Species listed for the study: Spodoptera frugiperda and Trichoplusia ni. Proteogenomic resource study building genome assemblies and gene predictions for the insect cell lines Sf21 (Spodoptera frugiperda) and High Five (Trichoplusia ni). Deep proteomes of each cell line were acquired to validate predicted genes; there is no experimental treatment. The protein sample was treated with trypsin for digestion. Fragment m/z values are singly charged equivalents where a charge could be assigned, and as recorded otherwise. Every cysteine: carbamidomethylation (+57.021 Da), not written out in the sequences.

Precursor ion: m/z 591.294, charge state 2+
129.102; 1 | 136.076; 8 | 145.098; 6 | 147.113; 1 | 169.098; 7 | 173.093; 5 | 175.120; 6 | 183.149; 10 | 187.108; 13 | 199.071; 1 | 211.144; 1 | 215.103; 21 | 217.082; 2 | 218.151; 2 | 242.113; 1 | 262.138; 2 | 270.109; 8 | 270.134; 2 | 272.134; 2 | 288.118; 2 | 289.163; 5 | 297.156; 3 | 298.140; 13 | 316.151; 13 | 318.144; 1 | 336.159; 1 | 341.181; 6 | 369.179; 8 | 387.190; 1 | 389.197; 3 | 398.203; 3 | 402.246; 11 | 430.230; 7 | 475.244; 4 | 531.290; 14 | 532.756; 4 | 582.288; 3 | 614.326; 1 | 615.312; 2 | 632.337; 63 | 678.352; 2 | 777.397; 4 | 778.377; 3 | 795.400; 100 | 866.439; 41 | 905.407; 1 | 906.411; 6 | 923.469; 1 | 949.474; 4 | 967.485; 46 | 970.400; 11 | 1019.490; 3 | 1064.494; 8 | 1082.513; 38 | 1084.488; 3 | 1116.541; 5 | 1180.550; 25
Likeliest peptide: VDTAYTELNR (99%)
Modifications: none
Calculated monoisotopic mass: 1180.5724 Da
Bond coverage: 9 of 9
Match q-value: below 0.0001
Residues the ladder does not order: none
Labelled peaks: 175.120 y(1) | 289.163 y(2) | 402.246 y(3) | 531.290 y(4) | 632.337 y(5) | 795.400 y(6) | 398.203 y(6) 2+ | 866.439 y(7) | 967.485 y(8) | 1082.513 y(9) | 215.103 b(2) | 316.151 b(3) | 387.190 b(4) | 272.134 y(2)-NH3 | 614.326 y(5)-H2O | 615.312 y(5)-NH3 | 777.397 y(6)-H2O | 778.377 y(6)-NH3 | 389.197 y(6)-H2O 2+ | 949.474 y(8)-H2O | 475.244 y(8)-H2O 2+ | 1064.494 y(9)-H2O | 532.756 y(9)-H2O 2+ | 298.140 b(3)-H2O | 369.179 b(4)-H2O | 187.108 a(2) | 582.288 parent-H2O 2+ | 145.098 internal TA-CO | 173.093 internal TA | 199.071 internal DT-H2O | 217.082 internal DT | 270.109 internal DTA-H2O | 288.118 internal DTA | 136.076 Y immonium